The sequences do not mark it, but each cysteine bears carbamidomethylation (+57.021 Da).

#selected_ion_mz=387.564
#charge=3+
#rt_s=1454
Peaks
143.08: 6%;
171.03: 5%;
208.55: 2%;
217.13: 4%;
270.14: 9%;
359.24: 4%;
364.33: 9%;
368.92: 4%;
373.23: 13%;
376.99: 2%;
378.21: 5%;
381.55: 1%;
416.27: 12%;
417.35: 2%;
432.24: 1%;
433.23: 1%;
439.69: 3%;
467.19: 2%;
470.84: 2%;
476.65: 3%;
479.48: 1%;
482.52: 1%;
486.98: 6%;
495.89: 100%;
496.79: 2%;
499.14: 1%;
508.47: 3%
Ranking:
1) GLGTRFLPATK, probability 75%
2) something else, probability 25%
Fragment ions: a2 143.08, b2 171.03, b7-H2O^2 364.33, b7^2 373.23, y4 416.27, y4 isotope 417.35, y9^2 495.89

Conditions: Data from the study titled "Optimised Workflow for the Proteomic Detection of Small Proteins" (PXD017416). Taxonomy: Bacillus subtilis subsp. subtilis str. 168. The sample: strain: 168 trp+; material: cells (intracellular proteins); extract: Lys-C digest; method: LTQ Orbitrap Elite, CID. Precursor fragmentation: CID. Low-resolution MS/MS; allow 0.5 m/z on fragment masses.